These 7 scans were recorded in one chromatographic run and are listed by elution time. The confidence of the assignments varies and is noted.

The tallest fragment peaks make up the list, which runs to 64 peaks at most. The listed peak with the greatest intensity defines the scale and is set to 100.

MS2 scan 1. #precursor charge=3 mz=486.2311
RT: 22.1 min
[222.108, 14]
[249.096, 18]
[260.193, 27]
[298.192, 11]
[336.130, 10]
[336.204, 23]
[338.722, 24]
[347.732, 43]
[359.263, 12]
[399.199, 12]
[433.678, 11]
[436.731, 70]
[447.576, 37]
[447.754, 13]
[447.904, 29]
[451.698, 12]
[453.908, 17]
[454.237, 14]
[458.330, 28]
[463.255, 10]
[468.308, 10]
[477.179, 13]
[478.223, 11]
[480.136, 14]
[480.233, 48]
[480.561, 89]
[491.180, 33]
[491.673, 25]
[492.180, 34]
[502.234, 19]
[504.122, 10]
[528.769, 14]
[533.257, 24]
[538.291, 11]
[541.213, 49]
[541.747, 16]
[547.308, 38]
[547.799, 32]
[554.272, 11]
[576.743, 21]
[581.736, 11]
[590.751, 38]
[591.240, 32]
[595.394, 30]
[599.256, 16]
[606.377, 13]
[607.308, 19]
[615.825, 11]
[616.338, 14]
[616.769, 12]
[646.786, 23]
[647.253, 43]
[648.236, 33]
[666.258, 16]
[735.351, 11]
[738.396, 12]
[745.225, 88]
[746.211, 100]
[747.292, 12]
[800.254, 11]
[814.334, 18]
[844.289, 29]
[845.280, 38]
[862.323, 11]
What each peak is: 746.211 b6-NH3 | 480.561 precursor-NH3 3+ | 745.225 b6-H2O | 541.213 b9-NH3 2+ | 480.233 precursor-H2O 3+ | 347.732 y6 2+ | 547.308 y10-H3PO4 2+ | 845.280 b7-NH3 | 590.751 b10-NH3 2+ | 491.180 b8-H2O 2+ | 595.394 y5 | 844.289 b7-H2O | 458.330 y4 | 260.193 y2 | 491.673 b8-NH3 2+ | 336.204 internal VHV | 646.786 b11-H2O 2+ | 249.096 b2-NH3 | 599.256 b10 2+ | 359.263 y3 | 615.825 y11-H3PO4 2+ | 862.323 b7 | 336.130 b3-NH3
Shortlist:
- QHSS[Phospho]QDVHVVLK | 75%
- QHS[Phospho]SQDVHVVLK | 20%

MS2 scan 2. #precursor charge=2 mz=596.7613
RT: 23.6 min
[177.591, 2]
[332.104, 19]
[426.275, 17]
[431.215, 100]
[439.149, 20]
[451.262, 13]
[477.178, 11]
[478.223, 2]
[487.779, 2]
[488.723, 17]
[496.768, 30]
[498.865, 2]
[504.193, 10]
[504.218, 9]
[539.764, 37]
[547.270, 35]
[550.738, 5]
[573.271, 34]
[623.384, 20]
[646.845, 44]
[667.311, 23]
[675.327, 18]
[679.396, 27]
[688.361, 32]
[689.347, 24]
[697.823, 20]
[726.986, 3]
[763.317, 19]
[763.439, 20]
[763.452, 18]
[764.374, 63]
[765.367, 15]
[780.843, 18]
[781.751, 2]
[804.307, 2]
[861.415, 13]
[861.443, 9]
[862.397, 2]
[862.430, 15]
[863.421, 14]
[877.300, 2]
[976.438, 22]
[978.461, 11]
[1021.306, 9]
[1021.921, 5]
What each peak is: 431.215 y7 2+ | 764.374 y6 | 667.311 y5 | 976.438 y8 | 332.104 b3 | 763.452 y7-H3PO4 | 488.723 y8 2+ | 861.415 y7
Shortlist:
- SEDPPTT[Phospho]PIR | 75%
- SEDPPT[Phospho]TPIR | 15%

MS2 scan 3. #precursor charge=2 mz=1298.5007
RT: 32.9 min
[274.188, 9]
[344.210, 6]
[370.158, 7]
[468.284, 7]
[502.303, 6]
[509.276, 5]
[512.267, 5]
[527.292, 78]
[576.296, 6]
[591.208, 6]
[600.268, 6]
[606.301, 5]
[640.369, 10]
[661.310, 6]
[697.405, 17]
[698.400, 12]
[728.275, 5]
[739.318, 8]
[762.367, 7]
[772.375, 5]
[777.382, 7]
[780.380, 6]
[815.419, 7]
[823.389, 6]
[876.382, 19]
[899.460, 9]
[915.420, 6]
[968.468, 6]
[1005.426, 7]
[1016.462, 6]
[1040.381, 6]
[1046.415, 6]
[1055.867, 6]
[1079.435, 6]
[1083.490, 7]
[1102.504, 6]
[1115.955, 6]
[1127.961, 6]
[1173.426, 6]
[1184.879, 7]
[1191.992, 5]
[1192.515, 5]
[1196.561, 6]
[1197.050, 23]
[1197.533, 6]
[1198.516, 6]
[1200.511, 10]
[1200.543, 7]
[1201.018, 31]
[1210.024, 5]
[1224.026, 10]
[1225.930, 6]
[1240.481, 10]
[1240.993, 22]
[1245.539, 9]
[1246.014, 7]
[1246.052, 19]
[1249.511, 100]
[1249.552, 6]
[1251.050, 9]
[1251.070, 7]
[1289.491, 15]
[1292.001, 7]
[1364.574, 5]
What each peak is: 1249.511 precursor-H3PO4 2+ | 527.292 y5 | 876.382 b8 | 697.405 y7 | 1289.491 precursor-H2O 2+ | 640.369 y6 | 899.460 y9 | 1005.426 b9 | 1083.490 y11-H3PO4 | 1225.930 y22-NH3 2+ | 968.468 y10-H3PO4 | 509.276 y5-H2O
Shortlist:
- KSNC[Carbamidomethyl]LGTDEDS[Phospho]QDS[Phospho]SDGIPSAPR | 85%
- KSNC[Carbamidomethyl]LGTDEDS[Phospho]QDSS[Phospho]DGIPSAPR | 5%
Precursor mass error: +1.4 ppm; Share of listed intensity explained: 40%

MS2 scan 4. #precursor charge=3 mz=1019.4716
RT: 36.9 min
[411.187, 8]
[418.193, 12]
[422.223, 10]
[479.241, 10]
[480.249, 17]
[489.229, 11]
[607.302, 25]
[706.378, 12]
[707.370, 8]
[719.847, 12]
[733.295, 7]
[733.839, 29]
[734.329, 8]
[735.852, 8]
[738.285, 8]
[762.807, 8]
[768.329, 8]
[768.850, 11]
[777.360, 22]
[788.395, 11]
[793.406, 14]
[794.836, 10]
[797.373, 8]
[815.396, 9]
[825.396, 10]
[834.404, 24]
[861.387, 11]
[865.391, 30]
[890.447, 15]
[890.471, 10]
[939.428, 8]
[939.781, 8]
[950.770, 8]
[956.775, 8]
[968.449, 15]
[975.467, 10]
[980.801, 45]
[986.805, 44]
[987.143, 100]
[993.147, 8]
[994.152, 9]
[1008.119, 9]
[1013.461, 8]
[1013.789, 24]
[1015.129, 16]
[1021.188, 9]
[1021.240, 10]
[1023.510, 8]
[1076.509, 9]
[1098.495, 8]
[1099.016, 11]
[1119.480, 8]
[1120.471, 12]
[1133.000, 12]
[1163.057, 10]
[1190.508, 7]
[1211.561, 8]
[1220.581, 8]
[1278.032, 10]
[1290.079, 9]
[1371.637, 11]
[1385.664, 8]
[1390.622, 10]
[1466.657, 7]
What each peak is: 987.143 precursor-H3PO4 3+ M+1 | 986.805 precursor-H3PO4 3+ | 607.302 y4 | 1013.789 precursor-NH3 3+ | 706.378 y5 | 1120.471 b9-H2O | 890.471 y7 | 1013.461 precursor-H2O 3+
Shortlist:
- T[Phospho]QEPDNLLFYLGSSTASDFLAVEM[Oxidation]RR | 20%
- TQEPDNLLFYLGSSTAS[Phospho]DFLAVEM[Oxidation]RR | 15%
- TQEPDNLLFYLGSS[Phospho]TASDFLAVEM[Oxidation]RR | 10%
- TQEPDNLLFYLGS[Phospho]STASDFLAVEM[Oxidation]RR | 5%

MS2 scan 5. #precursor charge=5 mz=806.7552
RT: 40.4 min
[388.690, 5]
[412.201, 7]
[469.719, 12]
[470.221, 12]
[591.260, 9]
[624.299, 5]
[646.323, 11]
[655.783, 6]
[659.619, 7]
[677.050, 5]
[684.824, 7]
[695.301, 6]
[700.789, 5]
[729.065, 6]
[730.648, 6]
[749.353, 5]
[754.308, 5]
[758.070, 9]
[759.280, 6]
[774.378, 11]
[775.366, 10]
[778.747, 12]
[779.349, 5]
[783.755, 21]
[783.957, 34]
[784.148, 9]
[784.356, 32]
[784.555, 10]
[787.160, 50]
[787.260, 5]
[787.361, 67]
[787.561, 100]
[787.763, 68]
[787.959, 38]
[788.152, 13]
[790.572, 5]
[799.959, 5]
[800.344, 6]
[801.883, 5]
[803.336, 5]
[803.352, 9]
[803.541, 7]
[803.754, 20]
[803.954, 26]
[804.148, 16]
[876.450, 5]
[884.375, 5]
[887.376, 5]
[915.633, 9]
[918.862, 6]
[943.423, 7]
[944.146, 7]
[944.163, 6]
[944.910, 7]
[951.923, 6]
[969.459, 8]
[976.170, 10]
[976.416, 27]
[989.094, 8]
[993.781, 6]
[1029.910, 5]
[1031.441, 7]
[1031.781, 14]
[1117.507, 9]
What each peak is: 787.561 precursor-H3PO4 5+ M+2 | 787.763 precursor-H3PO4 5+ M+3 | 787.361 precursor-H3PO4 5+ M+1 | 787.160 precursor-H3PO4 5+ | 1031.781 y26 3+ M+1 | 470.221 b8 2+ M+1 | 469.719 b8 2+ | 646.323 y5 | 774.378 y6 | 1117.507 y9 | 591.260 b11 2+ | 803.352 precursor-NH3 5+ | 969.459 y16 2+ | 412.201 b7 2+ | 1031.441 y26 3+ | 655.783 b12 2+
Shortlist:
- KELNSNHDGADETS[Phospho]EKEQQEAIEHIDEVQNEIDR | 40%
- KELNSNHDGADET[Phospho]SEKEQQEAIEHIDEVQNEIDR | 15%

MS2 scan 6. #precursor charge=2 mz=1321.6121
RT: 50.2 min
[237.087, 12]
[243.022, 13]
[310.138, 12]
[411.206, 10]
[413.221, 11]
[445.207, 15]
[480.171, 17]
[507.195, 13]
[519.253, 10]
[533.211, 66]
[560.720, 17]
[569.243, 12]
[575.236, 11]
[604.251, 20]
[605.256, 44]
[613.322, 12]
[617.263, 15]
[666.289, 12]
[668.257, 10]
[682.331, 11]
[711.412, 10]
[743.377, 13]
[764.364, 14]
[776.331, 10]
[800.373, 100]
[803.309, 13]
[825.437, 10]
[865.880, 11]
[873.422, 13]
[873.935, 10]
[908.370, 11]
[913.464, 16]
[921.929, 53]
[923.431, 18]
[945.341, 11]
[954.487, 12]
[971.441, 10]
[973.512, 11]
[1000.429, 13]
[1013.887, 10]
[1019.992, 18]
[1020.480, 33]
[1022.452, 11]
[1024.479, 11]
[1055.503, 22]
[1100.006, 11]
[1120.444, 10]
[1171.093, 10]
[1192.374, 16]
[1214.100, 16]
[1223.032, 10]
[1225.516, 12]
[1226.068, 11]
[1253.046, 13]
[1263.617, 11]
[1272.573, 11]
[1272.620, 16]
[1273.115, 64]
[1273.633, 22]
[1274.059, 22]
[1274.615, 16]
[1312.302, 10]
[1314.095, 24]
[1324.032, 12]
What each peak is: 800.373 y8 | 533.211 y5 | 921.929 b16 2+ | 1055.503 b19 2+ | 604.251 y6 | 1019.992 b18 2+ | 1272.620 precursor-H3PO4 2+ | 913.464 y9 | 803.309 b7-H2O | 908.370 b8 | 1022.452 b10-H3PO4 | 1120.444 b10 | 411.206 b4-H3PO4
Shortlist:
- RGQS[Phospho]PQSSPDLPVHYIPVAPDSNT | 70%
- RGQSPQSS[Phospho]PDLPVHYIPVAPDSNT | 10%
- RGQSPQS[Phospho]SPDLPVHYIPVAPDSNT | 5%

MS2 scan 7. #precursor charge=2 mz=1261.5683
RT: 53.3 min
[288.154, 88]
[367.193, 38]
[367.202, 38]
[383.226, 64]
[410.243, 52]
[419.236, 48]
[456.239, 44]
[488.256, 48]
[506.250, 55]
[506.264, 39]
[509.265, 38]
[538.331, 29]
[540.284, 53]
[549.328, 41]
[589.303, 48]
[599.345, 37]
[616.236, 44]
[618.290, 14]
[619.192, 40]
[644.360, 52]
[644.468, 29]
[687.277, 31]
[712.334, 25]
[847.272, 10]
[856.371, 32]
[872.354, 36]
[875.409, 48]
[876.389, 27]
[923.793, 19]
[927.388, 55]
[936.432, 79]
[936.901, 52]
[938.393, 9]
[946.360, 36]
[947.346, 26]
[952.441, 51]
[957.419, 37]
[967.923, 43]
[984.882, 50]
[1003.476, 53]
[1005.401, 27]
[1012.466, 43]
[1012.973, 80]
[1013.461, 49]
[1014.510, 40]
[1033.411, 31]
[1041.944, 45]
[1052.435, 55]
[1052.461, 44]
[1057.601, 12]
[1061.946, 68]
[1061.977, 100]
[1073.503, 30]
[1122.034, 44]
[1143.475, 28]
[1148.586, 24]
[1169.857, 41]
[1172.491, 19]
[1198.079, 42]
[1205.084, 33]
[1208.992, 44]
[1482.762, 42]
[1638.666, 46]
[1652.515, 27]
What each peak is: 288.154 b3 | 1012.973 y21-H3PO4 2+ M+1 | 383.226 b4-H2O | 419.236 y3 | 488.256 y4-H3PO4 | 589.303 y5-H3PO4 | 1052.461 y21-H2O 2+ | 1012.466 y21-H3PO4 2+ | 946.360 y8 | 687.277 y5 | 1073.503 y11-H3PO4
Shortlist:
- TVSLPPPDLGTGTDGPAGSDTS[Phospho]PFR | 85%
- TVSLPPPDLGTGTDGPAGSDT[Phospho]SPFR | 5%
Precursor mass error: -6.1 ppm; Share of listed intensity explained: 21%

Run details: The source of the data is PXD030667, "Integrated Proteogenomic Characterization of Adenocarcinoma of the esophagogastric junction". Source organism: Homo sapiens. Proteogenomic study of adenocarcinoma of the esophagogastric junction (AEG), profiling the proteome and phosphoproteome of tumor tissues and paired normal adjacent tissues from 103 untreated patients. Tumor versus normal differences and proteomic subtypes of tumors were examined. Enzyme used for proteolysis: trypsin. The mass spectrometer used for acquisition was autoflex.